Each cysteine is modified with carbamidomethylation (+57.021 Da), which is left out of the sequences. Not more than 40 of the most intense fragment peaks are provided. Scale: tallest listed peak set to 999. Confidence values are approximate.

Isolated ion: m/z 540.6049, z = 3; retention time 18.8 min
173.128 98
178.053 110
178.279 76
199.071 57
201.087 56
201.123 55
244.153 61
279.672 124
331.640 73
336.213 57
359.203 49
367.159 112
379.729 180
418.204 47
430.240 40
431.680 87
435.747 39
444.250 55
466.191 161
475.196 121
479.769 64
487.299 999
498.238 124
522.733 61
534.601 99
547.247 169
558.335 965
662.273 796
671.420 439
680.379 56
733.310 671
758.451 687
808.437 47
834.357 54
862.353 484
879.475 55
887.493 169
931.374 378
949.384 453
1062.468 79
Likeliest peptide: RSSSEDAESLAPRSK
Probability correct: 0.99
Chemical formula: C64H110N22O27; Monoisotopic mass: 1618.7911 Da; Mass error: +1.1 ppm; Bond coverage: 8 of 14; From protein: La-related protein 7 (LARP7, Q4G0J3); Protein's organism: Homo sapiens; Stretches of unproven order: R1-S4, P12-K15
Fragment annotation:
y4: 487.299
y5: 558.335
b6: 662.273
y7: 758.451
b7: 733.310
b8: 862.353
b9: 949.384
y6: 671.420
b9-H2O: 931.374
y7^2: 379.729
b5: 547.247
y8: 887.493
b9-H2O^2: 466.191
y5^2: 279.672
b9^2: 475.196
b7^2: 367.159
precursor-H2O^3: 534.601
int SL-CO: 173.128
b8^2: 431.680
b10: 1062.468
b6^2: 331.640
y9^2: 479.769
b10-H2O^2: 522.733
y4^2: 244.153
y6^2: 336.213
int AE: 201.087
y8^2: 444.250
int SL: 201.123
a8: 834.357
b4: 418.204

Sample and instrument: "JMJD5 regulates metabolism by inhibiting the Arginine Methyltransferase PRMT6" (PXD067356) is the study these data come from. Organisms in this study: Homo sapiens and Mus musculus. Sample conditions: genotype: JMJD5 catalytically dead mutant. Cleaved with trypsin. Mass spectrometer Orbitrap Fusion Lumos, fragmentation HCD.